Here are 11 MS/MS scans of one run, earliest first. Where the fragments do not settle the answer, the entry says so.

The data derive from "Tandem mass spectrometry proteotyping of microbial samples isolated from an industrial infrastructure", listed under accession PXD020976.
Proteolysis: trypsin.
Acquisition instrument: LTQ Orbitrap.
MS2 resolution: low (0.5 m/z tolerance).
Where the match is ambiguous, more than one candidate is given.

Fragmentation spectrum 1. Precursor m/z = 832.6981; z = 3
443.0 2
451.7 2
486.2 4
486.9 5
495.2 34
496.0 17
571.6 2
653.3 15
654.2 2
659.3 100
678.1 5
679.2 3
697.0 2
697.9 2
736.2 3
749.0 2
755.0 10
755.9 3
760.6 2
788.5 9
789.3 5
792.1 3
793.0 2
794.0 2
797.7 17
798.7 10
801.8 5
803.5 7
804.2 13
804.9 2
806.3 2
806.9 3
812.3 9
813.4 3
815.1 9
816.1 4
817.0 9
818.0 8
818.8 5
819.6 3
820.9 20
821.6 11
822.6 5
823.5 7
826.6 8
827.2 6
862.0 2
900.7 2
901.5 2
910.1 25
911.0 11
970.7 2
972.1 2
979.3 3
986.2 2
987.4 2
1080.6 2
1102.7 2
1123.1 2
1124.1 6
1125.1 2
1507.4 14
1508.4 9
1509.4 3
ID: MTSSDRPGAGGSSGGSDRPGGSGSRES
How sure: strong
Ions assigned:
443.0 2 none
451.7 2 none
486.2 4 none
486.9 5 none
495.2 34 y10++
496.0 17 none
571.6 2 none
653.3 15 y14++ or b15++
654.2 2 none
659.3 100 y22+++
678.1 5 b6
679.2 3 none
697.0 2 none
697.9 2 none
736.2 3 y8
749.0 2 none
755.0 10 none
755.9 3 none
760.6 2 none
788.5 9 y18-H2O++
789.3 5 none
792.1 3 none
793.0 2 none
794.0 2 none
797.7 17 y18++ or b26+++
798.7 10 none
801.8 5 none
803.5 7 none
804.2 13 none
804.9 2 none
806.3 2 none
806.9 3 none
812.3 9 none
813.4 3 none
815.1 9 none
816.1 4 none
817.0 9 none
818.0 8 none
818.8 5 none
819.6 3 none
820.9 20 none
821.6 11 none
822.6 5 none
823.5 7 none
826.6 8 none
827.2 6 none
862.0 2 none
900.7 2 none
901.5 2 none
910.1 25 y21++
911.0 11 none
970.7 2 none
972.1 2 none
979.3 3 none
986.2 2 none
987.4 2 none
1080.6 2 none
1102.7 2 none
1123.1 2 none
1124.1 6 none
1125.1 2 none
1507.4 14 b17
1508.4 9 b17 isotope
1509.4 3 none

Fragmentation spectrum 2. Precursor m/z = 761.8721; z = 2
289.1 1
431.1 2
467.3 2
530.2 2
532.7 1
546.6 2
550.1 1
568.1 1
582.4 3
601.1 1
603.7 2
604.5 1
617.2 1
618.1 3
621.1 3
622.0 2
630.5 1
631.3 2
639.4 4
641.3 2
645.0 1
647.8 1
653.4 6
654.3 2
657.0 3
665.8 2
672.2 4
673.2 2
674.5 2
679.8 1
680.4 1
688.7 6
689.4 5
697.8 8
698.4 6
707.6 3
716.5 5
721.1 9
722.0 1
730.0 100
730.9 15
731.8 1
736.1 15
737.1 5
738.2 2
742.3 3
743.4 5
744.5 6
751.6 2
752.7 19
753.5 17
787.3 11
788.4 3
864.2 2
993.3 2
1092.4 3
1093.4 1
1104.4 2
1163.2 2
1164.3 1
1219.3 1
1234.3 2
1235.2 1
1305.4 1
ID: MRDM(ox)ADKEVAAAAK
How sure: weak
Lower-ranked matches: M(ox)RDMADKEVAAAAK (weak)
The site of the modification is ambiguous.
Ions assigned for the first candidate:
289.1 1 none
431.1 2 none
467.3 2 none
530.2 2 y6
532.7 1 none
546.6 2 none
550.1 1 none
568.1 1 none
582.4 3 none
601.1 1 none
603.7 2 none
604.5 1 none
617.2 1 none
618.1 3 none
621.1 3 b5
622.0 2 none
630.5 1 none
631.3 2 none
639.4 4 none
641.3 2 none
645.0 1 none
647.8 1 none
653.4 6 none
654.3 2 none
657.0 3 none
665.8 2 none
672.2 4 none
673.2 2 none
674.5 2 none
679.8 1 none
680.4 1 none
688.7 6 b13++
689.4 5 none
697.8 8 none
698.4 6 none
707.6 3 none
716.5 5 none
721.1 9 none
722.0 1 none
730.0 100 none
730.9 15 none
731.8 1 none
736.1 15 b6
737.1 5 b6 isotope
738.2 2 none
742.3 3 none
743.4 5 none
744.5 6 none
751.6 2 none
752.7 19 p-H2O++
753.5 17 none
787.3 11 y8
788.4 3 y8 isotope
864.2 2 none
993.3 2 none
1092.4 3 b9
1093.4 1 b9 isotope
1104.4 2 none
1163.2 2 none
1164.3 1 none
1219.3 1 none
1234.3 2 none
1235.2 1 none
1305.4 1 none

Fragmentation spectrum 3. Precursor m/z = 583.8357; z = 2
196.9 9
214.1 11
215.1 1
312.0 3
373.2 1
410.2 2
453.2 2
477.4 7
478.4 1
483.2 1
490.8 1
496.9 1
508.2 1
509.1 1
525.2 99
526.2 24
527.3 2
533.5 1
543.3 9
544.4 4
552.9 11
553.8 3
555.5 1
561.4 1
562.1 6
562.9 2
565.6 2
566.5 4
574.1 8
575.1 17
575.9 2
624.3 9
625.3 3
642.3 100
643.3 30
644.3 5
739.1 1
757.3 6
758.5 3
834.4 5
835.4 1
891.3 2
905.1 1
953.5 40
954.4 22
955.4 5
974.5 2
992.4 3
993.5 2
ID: GRPVDVPIGTR
How sure: very strong
Ions assigned:
196.9 9 b2-NH3
214.1 11 b2
215.1 1 none
312.0 3 none
373.2 1 none
410.2 2 b4
453.2 2 none
477.4 7 y9++
478.4 1 none
483.2 1 none
490.8 1 none
496.9 1 none
508.2 1 none
509.1 1 none
525.2 99 b5
526.2 24 none
527.3 2 none
533.5 1 none
543.3 9 y5
544.4 4 y5 isotope
552.9 11 none
553.8 3 none
555.5 1 none
561.4 1 none
562.1 6 none
562.9 2 none
565.6 2 none
566.5 4 none
574.1 8 none
575.1 17 p-H2O++
575.9 2 none
624.3 9 b6
625.3 3 none
642.3 100 y6
643.3 30 y6 isotope
644.3 5 none
739.1 1 none
757.3 6 y7
758.5 3 y7 isotope
834.4 5 b8
835.4 1 b8 isotope
891.3 2 none
905.1 1 none
953.5 40 y9
954.4 22 y9 isotope
955.4 5 none
974.5 2 b10-H2O
992.4 3 b10
993.5 2 b10 isotope

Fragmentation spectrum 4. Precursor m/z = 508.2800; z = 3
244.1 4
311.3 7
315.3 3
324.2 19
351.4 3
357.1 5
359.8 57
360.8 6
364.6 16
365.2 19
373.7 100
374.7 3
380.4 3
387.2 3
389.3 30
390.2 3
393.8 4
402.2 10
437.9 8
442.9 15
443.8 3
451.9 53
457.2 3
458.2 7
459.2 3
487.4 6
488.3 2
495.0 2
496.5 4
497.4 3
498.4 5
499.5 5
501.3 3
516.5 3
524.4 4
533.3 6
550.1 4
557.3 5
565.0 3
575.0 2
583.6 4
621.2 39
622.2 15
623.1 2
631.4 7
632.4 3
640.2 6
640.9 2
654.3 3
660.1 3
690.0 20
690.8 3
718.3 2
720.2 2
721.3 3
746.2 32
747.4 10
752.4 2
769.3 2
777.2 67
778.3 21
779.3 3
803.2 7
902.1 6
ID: GSNKYPVGVYTLPK
How sure: very strong
Ions assigned:
244.1 4 none
311.3 7 none
315.3 3 none
324.2 19 b6++
351.4 3 none
357.1 5 y3
359.8 57 none
360.8 6 none
364.6 16 b7-H2O++
365.2 19 none
373.7 100 b7++
374.7 3 none
380.4 3 none
387.2 3 none
389.3 30 y7++
390.2 3 none
393.8 4 none
402.2 10 b8++
437.9 8 none
442.9 15 b9-H2O++ or b9-NH3++
443.8 3 none
451.9 53 b9++
457.2 3 none
458.2 7 none
459.2 3 none
487.4 6 none
488.3 2 none
495.0 2 none
496.5 4 none
497.4 3 none
498.4 5 none
499.5 5 none
501.3 3 none
516.5 3 none
524.4 4 none
533.3 6 none
550.1 4 b5
557.3 5 none
565.0 3 none
575.0 2 none
583.6 4 b11++
621.2 39 y5
622.2 15 y5 isotope
623.1 2 none
631.4 7 none
632.4 3 none
640.2 6 b12++
640.9 2 none
654.3 3 none
660.1 3 none
690.0 20 y12++
690.8 3 none
718.3 2 none
720.2 2 y6
721.3 3 none
746.2 32 b7
747.4 10 b7 isotope
752.4 2 none
769.3 2 none
777.2 67 y7
778.3 21 y7 isotope
779.3 3 none
803.2 7 b8
902.1 6 none

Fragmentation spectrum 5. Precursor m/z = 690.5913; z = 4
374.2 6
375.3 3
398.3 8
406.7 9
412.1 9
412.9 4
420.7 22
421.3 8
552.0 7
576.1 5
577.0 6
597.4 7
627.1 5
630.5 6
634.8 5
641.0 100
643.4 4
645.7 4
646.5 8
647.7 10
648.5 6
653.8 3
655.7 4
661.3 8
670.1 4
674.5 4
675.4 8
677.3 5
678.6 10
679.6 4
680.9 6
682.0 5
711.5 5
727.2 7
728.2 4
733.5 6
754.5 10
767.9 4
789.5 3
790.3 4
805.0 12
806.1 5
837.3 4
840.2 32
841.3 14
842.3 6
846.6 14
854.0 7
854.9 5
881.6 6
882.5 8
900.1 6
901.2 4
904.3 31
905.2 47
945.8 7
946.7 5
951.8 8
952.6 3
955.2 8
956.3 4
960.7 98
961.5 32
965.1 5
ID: FHQQWLPDVTNVEPYALSDDTRK
How sure: strong
Ions assigned:
374.2 6 none
375.3 3 none
398.3 8 none
406.7 9 none
412.1 9 none
412.9 4 none
420.7 22 b6++
421.3 8 none
552.0 7 none
576.1 5 none
577.0 6 none
597.4 7 none
627.1 5 none
630.5 6 none
634.8 5 none
641.0 100 y17+++
643.4 4 none
645.7 4 none
646.5 8 none
647.7 10 y11++
648.5 6 none
653.8 3 none
655.7 4 none
661.3 8 none
670.1 4 none
674.5 4 none
675.4 8 none
677.3 5 none
678.6 10 y18+++
679.6 4 none
680.9 6 none
682.0 5 none
711.5 5 none
727.2 7 none
728.2 4 none
733.5 6 none
754.5 10 y13++
767.9 4 none
789.5 3 none
790.3 4 none
805.0 12 y14++
806.1 5 none
837.3 4 none
840.2 32 b6
841.3 14 b6 isotope
842.3 6 none
846.6 14 b14++
854.0 7 none
854.9 5 none
881.6 6 none
882.5 8 none
900.1 6 none
901.2 4 none
904.3 31 none
905.2 47 y8
945.8 7 none
946.7 5 none
951.8 8 none
952.6 3 none
955.2 8 none
956.3 4 none
960.7 98 y17++
961.5 32 none
965.1 5 none

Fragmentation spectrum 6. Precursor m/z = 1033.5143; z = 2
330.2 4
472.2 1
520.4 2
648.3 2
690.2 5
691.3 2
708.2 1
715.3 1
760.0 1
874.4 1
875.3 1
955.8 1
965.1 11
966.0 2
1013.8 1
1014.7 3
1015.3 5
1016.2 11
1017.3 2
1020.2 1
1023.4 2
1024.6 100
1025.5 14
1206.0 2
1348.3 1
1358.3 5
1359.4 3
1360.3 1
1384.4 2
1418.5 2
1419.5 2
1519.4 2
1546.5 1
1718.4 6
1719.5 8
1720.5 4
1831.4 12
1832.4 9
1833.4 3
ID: HPLSASDFSSYLLQAQSSK
How sure: strong
Ions assigned:
330.2 4 b3-H2O
472.2 1 none
520.4 2 none
648.3 2 y6
690.2 5 b7-H2O
691.3 2 b7-H2O isotope
708.2 1 none
715.3 1 none
760.0 1 none
874.4 1 none
875.3 1 none
955.8 1 none
965.1 11 y18++
966.0 2 none
1013.8 1 none
1014.7 3 none
1015.3 5 none
1016.2 11 none
1017.3 2 none
1020.2 1 none
1023.4 2 none
1024.6 100 p-H2O++
1025.5 14 none
1206.0 2 none
1348.3 1 none
1358.3 5 y12
1359.4 3 y12 isotope
1360.3 1 none
1384.4 2 none
1418.5 2 b13
1419.5 2 b13 isotope
1519.4 2 none
1546.5 1 b14
1718.4 6 y16
1719.5 8 y16 isotope
1720.5 4 none
1831.4 12 y17
1832.4 9 y17 isotope
1833.4 3 none

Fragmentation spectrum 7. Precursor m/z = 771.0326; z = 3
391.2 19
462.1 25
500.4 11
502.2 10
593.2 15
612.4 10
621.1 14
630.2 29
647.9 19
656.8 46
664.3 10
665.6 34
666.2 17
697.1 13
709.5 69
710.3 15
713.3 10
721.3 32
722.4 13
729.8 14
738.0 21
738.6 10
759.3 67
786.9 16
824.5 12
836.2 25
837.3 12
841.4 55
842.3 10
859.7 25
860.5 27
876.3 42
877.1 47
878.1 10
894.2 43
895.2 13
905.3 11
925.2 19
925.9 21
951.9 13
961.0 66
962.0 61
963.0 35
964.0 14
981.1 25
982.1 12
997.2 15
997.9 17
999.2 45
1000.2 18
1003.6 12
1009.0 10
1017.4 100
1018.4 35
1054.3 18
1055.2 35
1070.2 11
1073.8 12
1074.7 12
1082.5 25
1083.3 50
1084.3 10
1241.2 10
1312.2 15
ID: FGTPVQTYSPYAYDGAMALMK
How sure: very strong
Ions assigned:
391.2 19 y3
462.1 25 y4
500.4 11 none
502.2 10 b5
593.2 15 y5
612.4 10 none
621.1 14 b11++
630.2 29 b6
647.9 19 b12-H2O++
656.8 46 b12++
664.3 10 y6
665.6 34 y12++
666.2 17 none
697.1 13 none
709.5 69 y13++
710.3 15 none
713.3 10 b7-H2O
721.3 32 y7
722.4 13 y7 isotope
729.8 14 none
738.0 21 none
738.6 10 none
759.3 67 none
786.9 16 b14-H2O++
824.5 12 b15++
836.2 25 y8
837.3 12 y8 isotope
841.4 55 y15++
842.3 10 none
859.7 25 b16++
860.5 27 none
876.3 42 b8-H2O
877.1 47 none
878.1 10 none
894.2 43 b8
895.2 13 b8 isotope
905.3 11 y16++
925.2 19 b17++
925.9 21 none
951.9 13 b18-H2O++
961.0 66 b18++
962.0 61 none
963.0 35 none
964.0 14 none
981.1 25 b9 or y9-H2O
982.1 12 none
997.2 15 none
997.9 17 none
999.2 45 y9
1000.2 18 y9 isotope
1003.6 12 y18++
1009.0 10 none
1017.4 100 b19++
1018.4 35 none
1054.3 18 y19++
1055.2 35 none
1070.2 11 y10
1073.8 12 none
1074.7 12 none
1082.5 25 y20++
1083.3 50 b20++
1084.3 10 none
1241.2 10 none
1312.2 15 none

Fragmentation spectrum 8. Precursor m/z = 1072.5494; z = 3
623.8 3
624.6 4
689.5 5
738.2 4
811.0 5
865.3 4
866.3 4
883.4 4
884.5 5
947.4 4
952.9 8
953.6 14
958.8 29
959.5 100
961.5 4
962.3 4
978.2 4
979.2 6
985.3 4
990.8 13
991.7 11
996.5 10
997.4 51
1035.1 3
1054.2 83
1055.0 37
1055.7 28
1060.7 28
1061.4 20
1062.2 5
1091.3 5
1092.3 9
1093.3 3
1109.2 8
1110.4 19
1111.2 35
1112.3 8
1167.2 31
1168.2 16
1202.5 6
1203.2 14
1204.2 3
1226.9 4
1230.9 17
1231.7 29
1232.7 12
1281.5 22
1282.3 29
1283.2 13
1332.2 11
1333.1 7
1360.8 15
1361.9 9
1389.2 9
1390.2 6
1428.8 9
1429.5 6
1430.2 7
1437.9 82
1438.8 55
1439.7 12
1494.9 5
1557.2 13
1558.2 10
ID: LNNPGGTTGALIPLEFGWMPTIEGRPGTYR
How sure: very strong
Ions assigned:
623.8 3 y11++
624.6 4 none
689.5 5 y12++
738.2 4 none
811.0 5 y14++
865.3 4 b10-H2O
866.3 4 none
883.4 4 b10
884.5 5 y15++
947.4 4 none
952.9 8 none
953.6 14 none
958.8 29 none
959.5 100 none
961.5 4 none
962.3 4 none
978.2 4 none
979.2 6 none
985.3 4 none
990.8 13 none
991.7 11 none
996.5 10 b11
997.4 51 none
1035.1 3 none
1054.2 83 y18++
1055.0 37 none
1055.7 28 none
1060.7 28 none
1061.4 20 none
1062.2 5 none
1091.3 5 none
1092.3 9 none
1093.3 3 none
1109.2 8 none
1110.4 19 none
1111.2 35 none
1112.3 8 none
1167.2 31 y20++
1168.2 16 none
1202.5 6 none
1203.2 14 none
1204.2 3 none
1226.9 4 none
1230.9 17 y22++
1231.7 29 none
1232.7 12 none
1281.5 22 y23++
1282.3 29 none
1283.2 13 none
1332.2 11 y24++
1333.1 7 none
1360.8 15 y25++ or b26++
1361.9 9 none
1389.2 9 y26++ or b27++
1390.2 6 none
1428.8 9 y27-H2O++
1429.5 6 none
1430.2 7 none
1437.9 82 y27++
1438.8 55 none
1439.7 12 none
1494.9 5 y28++
1557.2 13 none
1558.2 10 none

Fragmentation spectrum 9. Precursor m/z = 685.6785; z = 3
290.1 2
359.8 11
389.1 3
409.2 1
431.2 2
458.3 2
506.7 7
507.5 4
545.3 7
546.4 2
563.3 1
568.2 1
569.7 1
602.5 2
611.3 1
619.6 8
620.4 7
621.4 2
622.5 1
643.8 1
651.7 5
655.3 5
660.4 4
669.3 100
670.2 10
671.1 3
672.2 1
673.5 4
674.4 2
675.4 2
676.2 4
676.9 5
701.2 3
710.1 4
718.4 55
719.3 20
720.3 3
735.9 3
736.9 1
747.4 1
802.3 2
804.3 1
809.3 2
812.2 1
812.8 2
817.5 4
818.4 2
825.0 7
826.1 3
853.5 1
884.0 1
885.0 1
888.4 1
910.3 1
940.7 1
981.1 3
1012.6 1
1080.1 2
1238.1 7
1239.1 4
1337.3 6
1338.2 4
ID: ANDFDFTVEQAVPYGLLR
How sure: very strong
Ions assigned:
290.1 2 none
359.8 11 y6++
389.1 3 none
409.2 1 none
431.2 2 none
458.3 2 y4
506.7 7 none
507.5 4 none
545.3 7 none
546.4 2 none
563.3 1 none
568.2 1 none
569.7 1 none
602.5 2 none
611.3 1 none
619.6 8 b11++
620.4 7 none
621.4 2 none
622.5 1 none
643.8 1 none
651.7 5 none
655.3 5 none
660.4 4 b12-H2O++
669.3 100 b12++
670.2 10 none
671.1 3 none
672.2 1 none
673.5 4 y12++
674.4 2 none
675.4 2 none
676.2 4 none
676.9 5 none
701.2 3 y6-NH3
710.1 4 b6
718.4 55 y6
719.3 20 y6 isotope
720.3 3 none
735.9 3 none
736.9 1 none
747.4 1 none
802.3 2 none
804.3 1 none
809.3 2 none
812.2 1 none
812.8 2 none
817.5 4 y7
818.4 2 y7 isotope
825.0 7 none
826.1 3 none
853.5 1 none
884.0 1 none
885.0 1 none
888.4 1 none
910.3 1 none
940.7 1 none
981.1 3 none
1012.6 1 none
1080.1 2 none
1238.1 7 none
1239.1 4 none
1337.3 6 none
1338.2 4 none

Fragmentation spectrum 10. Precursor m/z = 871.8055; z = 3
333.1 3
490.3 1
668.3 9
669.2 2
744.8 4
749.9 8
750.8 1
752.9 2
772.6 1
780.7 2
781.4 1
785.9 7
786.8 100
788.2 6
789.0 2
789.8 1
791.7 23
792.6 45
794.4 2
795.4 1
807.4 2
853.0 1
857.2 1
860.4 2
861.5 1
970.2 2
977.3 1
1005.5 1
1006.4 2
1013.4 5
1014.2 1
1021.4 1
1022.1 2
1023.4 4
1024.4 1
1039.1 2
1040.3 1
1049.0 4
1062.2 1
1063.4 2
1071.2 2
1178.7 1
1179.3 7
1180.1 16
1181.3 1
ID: AMLEDIAILTGGQVIAEEVGLTLEK
How sure: weak
Ions assigned: no assignments

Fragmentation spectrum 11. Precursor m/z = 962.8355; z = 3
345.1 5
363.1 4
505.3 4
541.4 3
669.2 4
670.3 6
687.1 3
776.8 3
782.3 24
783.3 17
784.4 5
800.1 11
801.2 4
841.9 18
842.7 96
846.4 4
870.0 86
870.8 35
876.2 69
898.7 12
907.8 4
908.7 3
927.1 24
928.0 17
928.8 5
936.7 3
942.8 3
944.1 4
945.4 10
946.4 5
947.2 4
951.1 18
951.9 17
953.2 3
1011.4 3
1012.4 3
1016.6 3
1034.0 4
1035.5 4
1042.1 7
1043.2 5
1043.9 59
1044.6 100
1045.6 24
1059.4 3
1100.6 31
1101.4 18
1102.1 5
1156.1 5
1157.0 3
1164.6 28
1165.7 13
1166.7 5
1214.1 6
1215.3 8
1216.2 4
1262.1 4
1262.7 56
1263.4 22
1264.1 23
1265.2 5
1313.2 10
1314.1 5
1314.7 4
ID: FNTPVQIYAPFTYDAVNVIIDAMKR
How sure: strong
Ions assigned:
345.1 5 b3-H2O
363.1 4 b3
505.3 4 y4
541.4 3 none
669.2 4 none
670.3 6 b6-NH3
687.1 3 none
776.8 3 none
782.3 24 b7-H2O
783.3 17 none
784.4 5 none
800.1 11 none
801.2 4 none
841.9 18 none
842.7 96 none
846.4 4 y7
870.0 86 none
870.8 35 none
876.2 69 y23+++
898.7 12 none
907.8 4 none
908.7 3 none
927.1 24 y16++
928.0 17 none
928.8 5 none
936.7 3 none
942.8 3 none
944.1 4 none
945.4 10 y8 or b8-H2O
946.4 5 none
947.2 4 none
951.1 18 none
951.9 17 none
953.2 3 none
1011.4 3 none
1012.4 3 none
1016.6 3 b9-H2O
1034.0 4 none
1035.5 4 none
1042.1 7 none
1043.2 5 none
1043.9 59 y18++
1044.6 100 none
1045.6 24 none
1059.4 3 none
1100.6 31 y19++
1101.4 18 none
1102.1 5 none
1156.1 5 none
1157.0 3 none
1164.6 28 y20++
1165.7 13 none
1166.7 5 none
1214.1 6 y21++
1215.3 8 none
1216.2 4 none
1262.1 4 none
1262.7 56 y22++
1263.4 22 none
1264.1 23 none
1265.2 5 none
1313.2 10 y23++
1314.1 5 none
1314.7 4 none